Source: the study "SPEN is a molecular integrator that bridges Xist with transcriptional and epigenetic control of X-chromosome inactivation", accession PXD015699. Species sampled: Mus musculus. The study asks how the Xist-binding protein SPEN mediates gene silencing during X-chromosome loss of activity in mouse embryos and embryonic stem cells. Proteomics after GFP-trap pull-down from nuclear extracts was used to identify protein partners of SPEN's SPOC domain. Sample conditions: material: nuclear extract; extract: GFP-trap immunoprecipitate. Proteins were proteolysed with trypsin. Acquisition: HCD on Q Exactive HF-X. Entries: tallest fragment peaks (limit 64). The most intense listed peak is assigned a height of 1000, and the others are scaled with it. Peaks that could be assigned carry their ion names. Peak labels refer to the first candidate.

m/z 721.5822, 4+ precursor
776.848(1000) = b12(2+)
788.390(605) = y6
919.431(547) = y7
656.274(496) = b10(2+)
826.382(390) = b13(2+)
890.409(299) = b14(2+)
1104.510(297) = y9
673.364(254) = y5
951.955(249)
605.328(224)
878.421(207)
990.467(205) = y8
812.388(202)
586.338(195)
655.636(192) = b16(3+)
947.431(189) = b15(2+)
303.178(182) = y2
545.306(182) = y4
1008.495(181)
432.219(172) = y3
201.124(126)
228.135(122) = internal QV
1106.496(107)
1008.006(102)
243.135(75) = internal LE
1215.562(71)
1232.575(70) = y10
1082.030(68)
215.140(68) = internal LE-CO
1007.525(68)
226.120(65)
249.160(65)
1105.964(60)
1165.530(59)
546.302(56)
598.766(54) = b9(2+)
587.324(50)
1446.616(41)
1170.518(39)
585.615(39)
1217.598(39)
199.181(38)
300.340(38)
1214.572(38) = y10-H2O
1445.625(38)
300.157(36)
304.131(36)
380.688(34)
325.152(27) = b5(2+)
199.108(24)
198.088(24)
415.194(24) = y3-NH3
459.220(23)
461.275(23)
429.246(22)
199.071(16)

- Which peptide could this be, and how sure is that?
  DRFTEMREMDLQVQNAMDQLEQR [confident]

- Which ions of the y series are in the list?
  y2, y3, y4, y5, y6, y7, y8, y9 and y10.